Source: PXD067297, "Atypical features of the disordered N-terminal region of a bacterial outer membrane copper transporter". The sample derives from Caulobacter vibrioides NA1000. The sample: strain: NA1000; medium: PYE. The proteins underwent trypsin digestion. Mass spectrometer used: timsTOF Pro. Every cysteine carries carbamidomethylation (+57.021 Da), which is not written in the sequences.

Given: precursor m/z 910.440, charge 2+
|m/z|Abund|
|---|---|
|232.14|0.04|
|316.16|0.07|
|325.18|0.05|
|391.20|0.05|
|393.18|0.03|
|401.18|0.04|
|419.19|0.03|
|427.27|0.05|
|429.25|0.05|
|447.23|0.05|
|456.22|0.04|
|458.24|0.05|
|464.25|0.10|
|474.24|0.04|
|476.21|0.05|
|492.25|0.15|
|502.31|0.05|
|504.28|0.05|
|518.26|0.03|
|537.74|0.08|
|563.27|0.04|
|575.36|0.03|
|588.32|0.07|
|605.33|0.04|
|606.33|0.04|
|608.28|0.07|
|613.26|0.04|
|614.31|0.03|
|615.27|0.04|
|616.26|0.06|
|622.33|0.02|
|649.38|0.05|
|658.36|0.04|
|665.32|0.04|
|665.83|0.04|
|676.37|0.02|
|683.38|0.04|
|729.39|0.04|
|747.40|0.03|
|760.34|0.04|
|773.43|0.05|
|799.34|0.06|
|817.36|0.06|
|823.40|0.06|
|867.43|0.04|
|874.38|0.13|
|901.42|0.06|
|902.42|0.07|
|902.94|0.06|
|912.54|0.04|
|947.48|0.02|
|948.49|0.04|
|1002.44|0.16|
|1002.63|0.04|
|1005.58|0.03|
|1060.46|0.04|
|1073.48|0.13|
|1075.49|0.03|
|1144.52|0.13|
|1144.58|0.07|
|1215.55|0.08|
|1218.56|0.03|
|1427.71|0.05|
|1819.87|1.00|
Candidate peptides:
#1 TGSFVLAAAQGGFHEDGR, probability 99%
Modifications: none
Calculated monoisotopic mass: 1818.8649 Da
Matched intensity: 61%
Cleavages seen: 13 of 17
Protein match: Carbon-nitrogen hydrolase family protein (CCNA_00871, A0A0H3C805)
Residues: 211-228
Precursor neutral mass: 1818.865 Da
Assignments: 232.14 [y2] | 391.20 [int GSFV] | 393.18 [b4] | 464.25 [a5] | 474.24 [b5-H2O] | 476.21 [y4] | 492.25 [b5] | 605.33 [b6] | 608.28 [y12++] | 613.26 [y5] | 658.36 [b7-H2O] | 676.37 [b7] | 729.39 [b8-H2O] | 747.40 [b8] | 760.34 [y6] | 799.34 [y7-H2O] | 817.36 [y7] | 823.40 [b17++] | 874.38 [y8] | 901.42 [precursor-H2O++] | 1002.44 [y9] | 1073.48 [y10] | 1144.52 [y11] | 1215.55 [y12] | 1427.71 [y14] | 1819.87 [precursor]